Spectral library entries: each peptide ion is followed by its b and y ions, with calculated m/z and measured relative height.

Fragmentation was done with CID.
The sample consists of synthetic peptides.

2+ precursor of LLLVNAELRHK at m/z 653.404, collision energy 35
227.175 31 b2
284.172 13 y2
340.259 36 b3
341.703 5 y5^2
434.243 10 y7^2
439.328 8 b4
440.273 28 y3
483.778 31 y8^2
511.821 8 b9^2
540.320 85 y9^2
553.371 41 b5
580.351 38 b10^2
596.862 31 y10^2
624.408 13 b6
682.399 26 y5
753.437 38 y6
866.535 5 b8
867.480 100 y7
966.548 46 y8
1022.636 46 b9
1079.632 23 y9
1159.695 31 b10

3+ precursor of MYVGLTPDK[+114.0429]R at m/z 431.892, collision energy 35
175.119 2 y1
209.132 4 y2^2
266.646 29 y3^2
295.111 27 b2
315.172 84 y4^2
365.696 15 y5^2
394.180 6 b3
417.257 14 y2
422.238 6 y6^2
451.201 17 b4
500.283 100 y8^2
532.284 5 y3
560.279 6 b9^2
564.285 18 b5
581.814 77 y9^2
629.337 40 y4
665.333 10 b6
730.384 3 y5
877.412 3 b8
900.490 1 y7

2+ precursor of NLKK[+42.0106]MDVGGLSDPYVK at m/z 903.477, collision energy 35
356.229 1 b3
409.245 4 y3
439.735 1 y8^2
506.297 77 y4
517.779 1 y10^2
526.335 9 b4
575.293 1 y11^2
593.318 2 b11^2
621.324 8 y5
657.375 13 b5
699.358 1 b13^2
708.356 15 y6
725.866 5 y13^2
772.402 35 b6
780.890 2 b14^2
789.913 32 y14^2
821.440 11 y7
830.424 12 b15^2
846.455 4 y15^2
871.471 50 b7
878.462 11 y8
928.492 3 b8
935.483 41 y9
985.514 4 b9
1034.552 43 y10
1098.598 7 b10
1149.579 23 y11
1185.630 5 b11
1280.619 27 y12
1300.657 100 b12
1450.725 32 y13
1560.773 2 b14
1578.820 2 y14
1659.841 9 b15

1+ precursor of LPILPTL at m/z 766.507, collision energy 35
233.150 3 y2
324.228 80 b3
330.202 60 y3
437.312 100 b4
443.286 29 y4
534.365 7 b5
556.370 2 y5
635.413 25 b6
653.423 15 y6

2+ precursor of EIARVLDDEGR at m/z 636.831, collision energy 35
232.140 34 y2
296.122 1 y5^2
341.716 2 b6^2
361.183 79 y3
402.198 1 y7^2
470.272 5 b4
476.210 88 y4
480.249 2 y8^2
515.767 2 y9^2
521.264 9 b9^2
569.341 3 b5
572.309 32 y10^2
591.237 7 y5
682.425 5 b6
704.321 12 y6
797.452 100 b7
803.389 13 y7
912.479 92 b8
1041.521 28 b9
1098.543 6 b10

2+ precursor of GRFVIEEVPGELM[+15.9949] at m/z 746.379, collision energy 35
279.137 3 y2
460.267 1 b4
562.254 89 y5
573.351 5 b5
607.314 2 b11^2
661.323 6 y6
663.856 6 b12^2
702.393 4 b6
717.869 8 y12^2
790.365 2 y7
831.436 7 b7
919.408 4 y8
930.504 100 b8
1027.557 2 b9
1032.492 1 y9
1213.621 9 b11
1326.705 6 b12

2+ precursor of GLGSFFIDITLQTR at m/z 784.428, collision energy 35
276.167 10 y2
315.166 3 b4
404.225 26 y3
462.235 7 b5
517.309 41 y4
553.814 2 y9^2
609.303 12 b6
618.357 71 y5
627.348 3 y10^2
670.864 3 y11^2
699.375 6 y12^2
722.387 25 b7
731.441 26 y6
755.917 3 y13^2
837.414 12 b8
846.468 100 y7
950.498 27 b9
959.552 71 y8
1051.546 17 b10
1106.620 75 y9
1164.630 10 b11
1253.689 23 y10
1292.688 12 b12
1340.721 1 y11
1393.736 5 b13
1397.742 4 y12

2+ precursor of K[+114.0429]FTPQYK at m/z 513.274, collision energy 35
310.176 18 y2
390.214 57 b2
438.235 4 y3
440.222 1 b6^2
491.261 72 b3
535.287 85 y4
636.335 100 y5
716.373 15 b5
783.404 16 y6
879.436 17 b6

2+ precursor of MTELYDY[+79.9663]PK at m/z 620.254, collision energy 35
233.095 16 b2
244.166 8 y2
362.138 20 b3
383.146 3 y5^2
475.222 28 b4
487.195 28 y3
504.210 5 y7^2
554.734 12 y8^2
602.222 52 y4
638.285 10 b5
753.312 15 b6
765.286 100 y5
878.370 55 y6
996.342 8 b7
1007.412 64 y7
1108.460 25 y8

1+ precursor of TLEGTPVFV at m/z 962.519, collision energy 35
344.182 9 b3
364.223 1 y3
401.203 2 b4
461.276 100 y4
502.251 8 b5
562.324 4 y5
599.304 3 b6
619.345 10 y6
698.372 25 b7
748.388 15 y7
845.440 48 b8

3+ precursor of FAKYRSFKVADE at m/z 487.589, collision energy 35
148.060 8 y1
219.113 9 b2
263.087 9 y2
334.124 7 y3
347.208 3 b3
354.682 3 y6^2
377.206 2 b6^2
398.198 6 y7^2
433.193 12 y4
450.740 14 b7^2
476.248 12 y8^2
510.271 4 b4
514.787 10 b8^2
557.780 44 y9^2
561.288 6 y5
564.322 13 b9^2
599.840 51 b10^2
621.828 95 y10^2
657.354 100 b11^2
666.372 19 b5
708.356 2 y6
753.404 2 b6
795.388 3 y7
900.473 2 b7

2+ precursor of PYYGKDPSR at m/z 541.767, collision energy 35
175.119 4 y1
261.123 14 b2
262.151 2 y2
359.204 100 y3
411.709 12 y7^2
424.187 7 b3
474.231 10 y4
481.208 3 b4
493.241 11 y8^2
602.326 3 y5
609.303 8 b5
659.347 20 y6
724.330 64 b6
822.410 41 y7
908.415 1 b8
985.474 2 y8

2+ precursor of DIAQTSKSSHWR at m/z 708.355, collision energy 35
229.118 14 b2
300.155 11 b3
361.198 25 y2
400.712 1 y6^2
428.214 4 b4
444.228 2 y7^2
459.730 2 b9^2
494.752 6 y8^2
498.257 19 y3
528.259 2 b10^2
529.262 7 b5
558.781 21 y9^2
585.289 44 y4
594.299 100 y10^2
616.294 6 b6
621.299 11 b11^2
650.841 86 y11^2
672.321 83 y5
744.389 2 b7
800.416 29 y6
831.421 14 b8
887.448 56 y7
988.496 76 y8
1055.512 23 b10
1116.554 19 y9
1187.592 14 y10
1241.591 15 b11